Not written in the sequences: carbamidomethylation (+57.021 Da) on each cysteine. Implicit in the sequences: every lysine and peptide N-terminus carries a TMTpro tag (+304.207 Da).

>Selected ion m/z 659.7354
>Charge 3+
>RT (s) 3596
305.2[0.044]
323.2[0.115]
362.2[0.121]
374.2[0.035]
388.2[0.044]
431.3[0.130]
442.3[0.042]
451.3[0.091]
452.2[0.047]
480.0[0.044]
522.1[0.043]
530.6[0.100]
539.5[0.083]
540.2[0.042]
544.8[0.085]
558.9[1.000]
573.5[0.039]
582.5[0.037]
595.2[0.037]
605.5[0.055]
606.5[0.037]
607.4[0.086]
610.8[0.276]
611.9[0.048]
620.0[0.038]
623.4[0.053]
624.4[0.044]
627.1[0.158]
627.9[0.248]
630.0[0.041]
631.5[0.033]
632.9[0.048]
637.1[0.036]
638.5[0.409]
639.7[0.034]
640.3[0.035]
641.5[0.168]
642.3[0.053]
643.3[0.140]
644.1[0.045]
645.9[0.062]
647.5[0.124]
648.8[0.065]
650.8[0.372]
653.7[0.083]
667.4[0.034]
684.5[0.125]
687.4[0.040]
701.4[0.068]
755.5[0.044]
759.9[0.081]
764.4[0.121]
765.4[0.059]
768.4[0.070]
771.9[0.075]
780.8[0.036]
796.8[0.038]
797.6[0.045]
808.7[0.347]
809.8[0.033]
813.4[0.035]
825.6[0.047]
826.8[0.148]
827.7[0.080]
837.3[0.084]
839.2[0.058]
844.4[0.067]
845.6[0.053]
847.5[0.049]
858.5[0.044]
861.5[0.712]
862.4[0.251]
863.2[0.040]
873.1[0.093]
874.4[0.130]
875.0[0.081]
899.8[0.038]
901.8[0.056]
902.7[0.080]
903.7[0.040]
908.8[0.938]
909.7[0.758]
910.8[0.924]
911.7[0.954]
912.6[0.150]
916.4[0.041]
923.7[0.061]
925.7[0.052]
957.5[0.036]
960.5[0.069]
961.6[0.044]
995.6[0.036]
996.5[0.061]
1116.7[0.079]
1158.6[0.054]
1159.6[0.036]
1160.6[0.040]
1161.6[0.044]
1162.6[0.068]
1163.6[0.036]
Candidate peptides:
* GPPQKPPGPAGPIR (99%)
Mods: only the fixed ones
Calculated mass: 1976.1817 Da
Precursor error: +1.4 ppm
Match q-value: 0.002
Source protein: Synapsin-1 (Syn1, P09951)
Residues: 587-600
What each peak is: [(362.2, "b1"), (431.3, "a2 or y9++"), (442.3, "y4"), (539.5, "y13+++"), (558.9, "b5++"), (607.4, "b6++"), (647.5, "y10++"), (653.7, "p-H2O+++"), (684.5, "b8++ or b4"), (764.4, "y8"), (765.4, "y8 isotope"), (808.7, "y13++"), (861.5, "y9"), (862.4, "y9 isotope"), (1116.7, "b5")]

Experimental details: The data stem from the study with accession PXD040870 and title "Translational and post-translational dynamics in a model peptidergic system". Material from Rattus norvegicus was analysed. Tissue lysed, trypsin digested, TMTpro 16-plex labelled and pooled; high pH reversed-phase fractionation (20 fractions) or TiO2/FeNTA phosphopeptide enrichment; nano-LC Orbitrap Fusion Lumos, SPS-MS3. Protease for the digest: trypsin. Instrument = Orbitrap Fusion Lumos; fragmentation = CID. Fragment masses are of low resolution, good to about 0.5 m/z.